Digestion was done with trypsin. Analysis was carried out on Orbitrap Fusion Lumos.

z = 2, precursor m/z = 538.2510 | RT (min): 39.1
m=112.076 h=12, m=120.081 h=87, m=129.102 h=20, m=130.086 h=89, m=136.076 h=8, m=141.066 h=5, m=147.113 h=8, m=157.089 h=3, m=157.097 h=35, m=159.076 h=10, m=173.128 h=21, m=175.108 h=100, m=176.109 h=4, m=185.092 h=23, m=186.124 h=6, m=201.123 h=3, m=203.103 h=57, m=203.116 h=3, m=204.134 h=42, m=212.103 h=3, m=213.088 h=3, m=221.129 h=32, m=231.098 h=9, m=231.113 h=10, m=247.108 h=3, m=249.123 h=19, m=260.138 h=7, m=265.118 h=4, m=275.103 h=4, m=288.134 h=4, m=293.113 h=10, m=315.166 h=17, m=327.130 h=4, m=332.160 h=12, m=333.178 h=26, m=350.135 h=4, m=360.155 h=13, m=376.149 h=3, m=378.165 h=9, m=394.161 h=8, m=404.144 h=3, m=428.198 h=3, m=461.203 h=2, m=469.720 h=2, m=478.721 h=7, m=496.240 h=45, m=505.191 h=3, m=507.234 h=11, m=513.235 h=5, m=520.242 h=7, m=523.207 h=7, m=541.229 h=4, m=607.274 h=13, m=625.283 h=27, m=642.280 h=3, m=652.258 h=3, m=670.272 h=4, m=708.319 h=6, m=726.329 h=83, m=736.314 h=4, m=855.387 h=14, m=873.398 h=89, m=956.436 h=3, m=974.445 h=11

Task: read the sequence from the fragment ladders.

Converting the precursor at m/z 538.2510 (2+) to neutral mass gives 1074.487 Da.

y series from the C-terminal end, starting value H2O + H+ (19.018):
y1 147.113: +128.095 = K
y2 204.134: +57.021 = G
y3 333.178: +129.044 = E
y4 496.240: +163.062 = Y
y5 625.283: +129.043 = E
y6 726.329: +101.046 = T
y7 873.398: +147.069 = F
y8 974.445: +101.047 = T
From: last y ion; to: whole peptide (MH+); difference: 101.05 = T

Match: TTFTEYEGK, calculated mass 1074.487 Da.

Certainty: 0.99
Annotated peaks:
ion	m/z
a2	175.108
y1-17	130.086
y7	873.398
imm. F	120.081
y6	726.329
b2	203.103
y4	496.240
y2	204.134
int TF-28	221.129
y5	625.283
y3	333.178
b2-18	185.092
y1-18	129.102
int TF	249.123
y3-18	315.166
y7-18	855.387
int FTE-18	360.155
y5-18	607.274
b3-18	332.160
y8	974.445
int TF-18	231.113
int EY	293.113
int TE	231.098
int FTE	378.165
imm. Y	136.076
int TEY	394.161
y1	147.113
y8-18^2+	478.721
int TEYE	523.207
y2-18	186.124
y6-18	708.319
int EY-28	265.118
int YEG	350.135
int EY-18	275.103
int FTEY	541.229
y7-18^2+	428.198
int TE-18	213.088
int TEY-18	376.149
y8-18	956.436